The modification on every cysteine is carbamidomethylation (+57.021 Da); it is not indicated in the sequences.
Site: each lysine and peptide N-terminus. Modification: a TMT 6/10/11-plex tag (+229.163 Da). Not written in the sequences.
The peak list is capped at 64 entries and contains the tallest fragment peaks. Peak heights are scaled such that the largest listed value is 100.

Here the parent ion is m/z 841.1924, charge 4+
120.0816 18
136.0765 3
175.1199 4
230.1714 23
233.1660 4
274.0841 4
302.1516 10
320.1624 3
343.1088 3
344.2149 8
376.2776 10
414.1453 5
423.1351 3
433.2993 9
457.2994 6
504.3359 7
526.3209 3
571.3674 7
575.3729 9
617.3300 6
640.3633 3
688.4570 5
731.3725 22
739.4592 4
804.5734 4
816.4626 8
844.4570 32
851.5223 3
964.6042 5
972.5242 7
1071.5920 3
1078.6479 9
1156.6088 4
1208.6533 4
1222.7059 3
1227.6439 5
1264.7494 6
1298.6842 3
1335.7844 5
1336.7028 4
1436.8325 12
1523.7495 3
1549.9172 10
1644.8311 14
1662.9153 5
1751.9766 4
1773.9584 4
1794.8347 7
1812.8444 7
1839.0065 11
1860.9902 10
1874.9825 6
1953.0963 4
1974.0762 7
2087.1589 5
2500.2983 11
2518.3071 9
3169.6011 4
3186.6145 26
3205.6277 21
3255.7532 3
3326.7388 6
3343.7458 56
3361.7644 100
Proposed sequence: unknown
Precursor neutral mass: 3360.740 Da

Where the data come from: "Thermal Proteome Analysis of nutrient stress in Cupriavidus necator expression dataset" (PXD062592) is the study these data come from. This one is from Cupriavidus necator H16. The peptides come from proteins digested with trypsin. Spectrometer: Q Exactive. The software merged each recognised isotope cluster into one peak at charge 1.